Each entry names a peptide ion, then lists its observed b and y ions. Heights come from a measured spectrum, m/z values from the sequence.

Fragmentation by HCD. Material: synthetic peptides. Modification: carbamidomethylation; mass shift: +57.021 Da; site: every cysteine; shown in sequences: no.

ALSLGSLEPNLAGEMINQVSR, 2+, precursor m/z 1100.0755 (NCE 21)
175.119[7] "y1"; 262.151[18] "y2"; 272.160[4] "b3"; 361.219[8] "y3"; 385.245[2] "b4"; 442.266[4] "b5"
489.278[5] "y4"; 529.298[8] "b6"; 603.321[19] "y5"; 642.382[15] "b7"; 714.867[4] "y13(2+)"; 716.405[7] "y6"
771.425[58] "b8"; 779.388[2] "y14(2+)"; 847.445[10] "y7"; 879.446[4] "y16(2+)"; 907.957[9] "y17(2+)"; 964.499[11] "y18(2+)"
976.488[3] "y8"; 982.520[2] "b10"; 1008.015[14] "y19(2+)"; 1033.510[27] "y9"; 1095.604[10] "b11"; 1104.547[18] "y10"
1166.642[11] "b12"; 1217.631[4] "y11"; 1223.663[2] "b13"; 1331.674[1] "y12"; 1352.706[4] "b14"; 1428.726[100] "y13"
1483.746[2] "b15"; 1557.769[26] "y14"; 1596.830[4] "b16"; 1670.853[5] "y15"; 1757.885[3] "y16"; 1814.906[4] "y17"
1838.932[1] "b18"; 1938.000[3] "b19"

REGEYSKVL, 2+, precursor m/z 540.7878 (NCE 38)
132.102[5] "y1"; 231.170[15] "y2"; 286.151[3] "b2"; 343.172[3] "b3"; 359.265[2] "y3"; 425.706[2] "b7(2+)"
472.215[49] "b4"; 475.241[50] "b8(2+)"; 635.278[46] "b5"; 722.310[100] "b6"; 850.405[83] "b7"; 949.474[1] "b8"

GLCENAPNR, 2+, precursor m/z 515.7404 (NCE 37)
171.113[19] "b2"; 175.119[25] "y1"; 229.130[5] "y4(2+)"; 289.162[7] "y2"; 331.143[11] "b3"; 386.215[96] "y3"
430.688[4] "y7(2+)"; 457.252[51] "y4"; 571.295[100] "y5"; 700.337[82] "y6"; 860.368[98] "y7"

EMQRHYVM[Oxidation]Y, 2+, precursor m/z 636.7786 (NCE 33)
182.081[67] "y1"; 329.117[65] "y2"; 341.658[23] "b5(2+)"; 423.190[92] "b6(2+)"; 428.185[12] "y3"; 472.724[86] "b7(2+)"
545.250[33] "b4"; 546.242[49] "b8(2+)"; 682.309[100] "b5"; 845.372[55] "b6"; 944.441[83] "b7"; 1012.467[12] "y7"
1091.476[26] "b8"

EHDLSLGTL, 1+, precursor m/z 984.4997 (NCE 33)
267.109[54] "b2"; 382.136[100] "b3"; 495.220[33] "b4"; 582.252[31] "b5"; 695.336[11] "b6"; 752.357[8] "b7"
853.405[6] "b8"

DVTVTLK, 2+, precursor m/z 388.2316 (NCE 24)
147.113[5] "y1"; 215.103[20] "b2"; 260.197[5] "y2"; 281.184[1] "y5(2+)"; 316.150[2] "b3"; 361.245[15] "y3"
460.313[9] "y4"; 561.361[100] "y5"

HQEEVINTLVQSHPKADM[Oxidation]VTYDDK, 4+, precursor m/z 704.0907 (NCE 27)
147.113[13] "y1"; 198.087[6] "b3(2+)"; 262.140[35] "y2"; 266.125[16] "b2"; 368.685[6] "b6(2+)"; 425.706[10] "b7(2+)"
476.230[39] "b8(2+)"; 524.210[23] "b4"; 532.772[6] "b9(2+)"; 540.230[6] "y4"; 583.942[10] "y15(3+)"; 623.278[81] "b5"
641.278[13] "y5"; 649.800[29] "y11(2+)"; 655.319[3] "y17(3+)"; 692.006[3] "b18(3+)"; 693.333[3] "y18(3+)"; 718.330[10] "y12(2+)"
736.362[42] "b6"; 758.381[6] "b13(2+)"; 758.711[3] "b20(3+)"; 761.846[23] "y13(2+)"; 807.065[3] "y21(3+)"; 825.875[45] "y14(2+)"
850.405[23] "b7"; 851.408[32] "b22(3+)"; 875.409[100] "y15(2+)"; 931.951[35] "y16(2+)"; 951.453[26] "b8"; 982.475[19] "y17(2+)"
1039.497[29] "y18(2+)"; 1064.537[13] "b9"; 1073.446[3] "y9"; 1096.039[3] "y19(2+)"; 1298.593[3] "y11"

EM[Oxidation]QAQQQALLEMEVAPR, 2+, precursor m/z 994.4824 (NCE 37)
175.119[33] "y1"; 272.172[39] "y2"; 277.085[33] "b2"; 343.209[69] "y3"; 405.144[24] "b3"; 442.277[94] "y4"
702.360[84] "y6"; 831.403[98] "y7"; 944.487[100] "y8"; 1057.571[93] "y9"; 1128.608[97] "y10"; 1256.667[42] "y11"
1384.725[40] "y12"; 1512.784[31] "y13"; 1583.821[24] "y14"

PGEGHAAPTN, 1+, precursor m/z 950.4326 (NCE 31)
284.124[2] "b3"; 331.161[6] "y3"; 341.146[2] "b4"; 402.198[4] "y4"; 478.204[22] "b5"; 549.242[48] "b6"
610.294[3] "y6"; 620.279[100] "b7"; 667.316[4] "y7"; 717.331[3] "b8"; 818.379[5] "b9"